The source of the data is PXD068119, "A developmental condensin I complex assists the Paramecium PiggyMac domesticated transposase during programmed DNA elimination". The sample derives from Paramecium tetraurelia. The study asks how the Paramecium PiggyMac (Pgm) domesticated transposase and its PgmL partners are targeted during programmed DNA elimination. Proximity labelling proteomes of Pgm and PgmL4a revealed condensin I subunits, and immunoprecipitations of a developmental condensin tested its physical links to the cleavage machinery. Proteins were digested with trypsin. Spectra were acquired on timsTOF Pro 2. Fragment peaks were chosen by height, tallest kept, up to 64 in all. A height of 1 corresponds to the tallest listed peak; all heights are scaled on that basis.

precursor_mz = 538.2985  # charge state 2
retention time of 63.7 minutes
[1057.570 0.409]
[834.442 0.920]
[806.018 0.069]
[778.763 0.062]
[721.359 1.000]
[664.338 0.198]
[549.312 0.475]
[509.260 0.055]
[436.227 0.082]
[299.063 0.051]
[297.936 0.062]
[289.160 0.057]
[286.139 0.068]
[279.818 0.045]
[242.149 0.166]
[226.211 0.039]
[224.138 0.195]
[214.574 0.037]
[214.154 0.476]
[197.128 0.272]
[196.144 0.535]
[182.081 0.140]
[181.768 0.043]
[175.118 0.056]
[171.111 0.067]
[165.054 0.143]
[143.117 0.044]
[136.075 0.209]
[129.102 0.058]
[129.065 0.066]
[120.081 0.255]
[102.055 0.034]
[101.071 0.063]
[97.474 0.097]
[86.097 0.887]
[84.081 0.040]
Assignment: QILGDLFNR - near certain, 99%
Precursor error: +0.2 ppm
Cleavages seen: 7 of 8
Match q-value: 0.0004
Protein match: ATP-dependent DNA helicase (GSPATT00035858001, A0C7G1)
Protein positions: 195-203
Stretches of unproven order: Q1-I2
Ion assignments:
y1 175.12
y2 289.16
y3 436.23
y4 549.31
y5 664.34
y6 721.36
y7 834.44
b2 242.15
b2-H2O 224.14
a1 101.07
a2 214.15
internal LG-CO 143.12
internal LG 171.11
internal LGD 286.14
imm L/I 86.10
imm F 120.08